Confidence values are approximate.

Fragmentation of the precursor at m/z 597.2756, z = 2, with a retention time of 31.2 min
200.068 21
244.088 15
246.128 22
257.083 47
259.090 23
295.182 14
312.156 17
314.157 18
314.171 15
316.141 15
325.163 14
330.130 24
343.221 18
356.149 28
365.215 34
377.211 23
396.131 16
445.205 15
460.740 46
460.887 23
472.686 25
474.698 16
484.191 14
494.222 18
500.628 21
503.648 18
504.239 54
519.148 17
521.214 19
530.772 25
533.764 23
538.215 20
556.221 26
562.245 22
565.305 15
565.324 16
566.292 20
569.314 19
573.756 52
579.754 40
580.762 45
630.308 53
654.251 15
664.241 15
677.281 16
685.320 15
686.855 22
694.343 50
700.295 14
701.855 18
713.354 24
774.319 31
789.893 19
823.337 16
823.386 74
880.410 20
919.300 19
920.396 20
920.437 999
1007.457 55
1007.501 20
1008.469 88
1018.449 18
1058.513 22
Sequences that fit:
1. WSPEEAEAFK - 0.99
Molecular formula: C55H76N12O18; Theoretical neutral mass: 1192.5401 Da; Share of listed intensity explained: 49%; Cleavages seen: 7 of 9; Protein match: Methylcrotonyl-CoA carboxylase carboxyl transferase subunit (CCNA_02252, A0A0H3CBL1); Protein's organism: Caulobacter vibrioides
Labelled peaks: [(920.437, "y8"), (823.386, "y7"), (504.239, "y9²⁺"), (694.343, "y6"), (365.215, "y3"), (356.149, "internal PEE"), (330.130, "internal EEA"), (565.305, "y5"), (700.295, "b6")]

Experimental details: The sample originates from Caulobacter vibrioides NA1000. Sample details: strain: NA1000; medium: PYE. Protease used: trypsin. The instrument was timsTOF Pro.